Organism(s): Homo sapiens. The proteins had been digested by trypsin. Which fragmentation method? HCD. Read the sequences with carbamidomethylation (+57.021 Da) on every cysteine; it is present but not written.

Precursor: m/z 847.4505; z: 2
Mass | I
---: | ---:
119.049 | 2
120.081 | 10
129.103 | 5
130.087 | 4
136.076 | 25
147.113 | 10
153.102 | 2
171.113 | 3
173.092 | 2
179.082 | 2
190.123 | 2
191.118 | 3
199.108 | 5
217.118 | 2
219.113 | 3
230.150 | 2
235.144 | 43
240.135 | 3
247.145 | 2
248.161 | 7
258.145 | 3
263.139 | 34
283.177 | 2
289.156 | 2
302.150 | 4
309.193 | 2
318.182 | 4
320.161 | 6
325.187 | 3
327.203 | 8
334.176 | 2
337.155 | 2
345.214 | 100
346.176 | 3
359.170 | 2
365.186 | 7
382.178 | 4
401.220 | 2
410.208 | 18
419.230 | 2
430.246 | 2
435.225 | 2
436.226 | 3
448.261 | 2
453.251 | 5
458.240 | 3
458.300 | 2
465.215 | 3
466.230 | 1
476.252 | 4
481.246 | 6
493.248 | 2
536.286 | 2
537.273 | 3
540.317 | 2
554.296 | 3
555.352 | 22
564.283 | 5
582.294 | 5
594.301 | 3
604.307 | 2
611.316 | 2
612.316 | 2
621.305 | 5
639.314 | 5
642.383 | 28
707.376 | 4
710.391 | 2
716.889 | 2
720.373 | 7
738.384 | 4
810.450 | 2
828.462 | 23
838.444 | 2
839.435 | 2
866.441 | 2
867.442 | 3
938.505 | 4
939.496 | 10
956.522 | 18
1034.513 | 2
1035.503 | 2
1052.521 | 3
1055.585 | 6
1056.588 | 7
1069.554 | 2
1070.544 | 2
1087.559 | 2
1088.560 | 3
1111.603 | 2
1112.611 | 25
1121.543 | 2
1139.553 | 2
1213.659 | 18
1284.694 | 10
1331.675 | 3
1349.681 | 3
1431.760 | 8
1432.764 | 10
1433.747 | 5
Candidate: YVFATGVQWSPIPTK, near certain, 99%
Elemental formula: C82H120N18O21
Share of listed intensity explained: 85%
Protein: Beta,beta-carotene 15,15'-dioxygenase (BCO1, Q9HAY6)
Organism: Homo sapiens
Marked peaks: 147.11 y1 | 248.16 y2 | 345.21 y3 | 458.30 y4 | 555.35 y5 | 642.38 y6 | 828.46 y7 | 956.52 y8 | 1055.59 y9 | 1112.61 y10 | 1213.66 y11 | 1284.69 y12 | 1431.76 y13 | 263.14 b2 | 410.21 b3 | 481.25 b4 | 582.29 b5 | 639.31 b6 | 738.38 b7 | 866.44 b8 | 1052.52 b9 | 1139.55 b10 | 1349.68 b12 | 129.10 y1-H2O | 130.09 y1-NH3 | 230.15 y2-H2O | 327.20 y3-H2O | 810.45 y7-H2O | 938.51 y8-H2O | 939.50 y8-NH3 | 707.38 y13-H2O++ | 564.28 b5-H2O | 621.31 b6-H2O | 720.37 b7-H2O | 1034.51 b9-H2O | 1035.50 b9-NH3 | 1121.54 b10-H2O | 1331.68 b12-H2O | 235.14 a2 | 453.25 a4 | 554.30 a5 | 611.32 a6 | 710.39 a7 | 838.44 precursor-H2O++ | 171.11 int(PT-CO) | 173.09 int(AT) | 191.12 int(FA-CO) | 199.11 int(PT) | 219.11 int(FA) | 240.14 int(TGV-H2O) | 247.15 int(VF) | 258.15 int(TGV) | 302.15 int(FAT-H2O) | 318.18 int(VFA) | 320.16 int(FAT) | 419.23 int(VFAT) | 120.08 F immonium | 136.08 Y immonium | 1056.59 y9 isotope | 1432.76 y13 isotope